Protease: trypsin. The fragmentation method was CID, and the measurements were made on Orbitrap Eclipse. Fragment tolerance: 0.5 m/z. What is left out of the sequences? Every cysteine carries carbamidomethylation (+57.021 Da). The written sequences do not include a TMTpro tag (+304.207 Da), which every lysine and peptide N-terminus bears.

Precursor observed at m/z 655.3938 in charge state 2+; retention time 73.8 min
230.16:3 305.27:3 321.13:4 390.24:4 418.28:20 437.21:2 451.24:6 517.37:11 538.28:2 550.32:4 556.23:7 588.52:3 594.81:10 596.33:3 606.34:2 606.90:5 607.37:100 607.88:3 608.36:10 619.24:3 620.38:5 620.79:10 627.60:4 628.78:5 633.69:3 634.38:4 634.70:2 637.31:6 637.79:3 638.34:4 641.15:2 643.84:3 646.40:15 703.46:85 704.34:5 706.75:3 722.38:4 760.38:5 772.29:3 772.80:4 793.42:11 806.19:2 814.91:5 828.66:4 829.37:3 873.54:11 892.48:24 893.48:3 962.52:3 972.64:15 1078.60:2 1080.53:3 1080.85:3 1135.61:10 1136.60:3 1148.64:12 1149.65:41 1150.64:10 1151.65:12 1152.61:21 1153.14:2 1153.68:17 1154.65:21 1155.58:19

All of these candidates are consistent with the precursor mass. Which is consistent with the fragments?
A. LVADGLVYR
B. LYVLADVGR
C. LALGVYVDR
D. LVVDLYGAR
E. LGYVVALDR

A, which is LVADGLVYR.

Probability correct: 99%
Fragment annotation: 607.37 -> y5 | 703.46 -> b4 | 892.48 -> y8 | 418.28 -> b1 | 646.40 -> p-18^2 | 972.64 -> b7 | 793.42 -> y7 | 873.54 -> b6 | 517.37 -> b2 | 1135.61 -> b8 | 760.38 -> b5 | 722.38 -> y6 | 390.24 -> a1 | 321.13 -> y2-17 | 550.32 -> y4 | 893.48 -> y8+i | 588.52 -> b3 | 1136.60 -> b8+i | 437.21 -> y3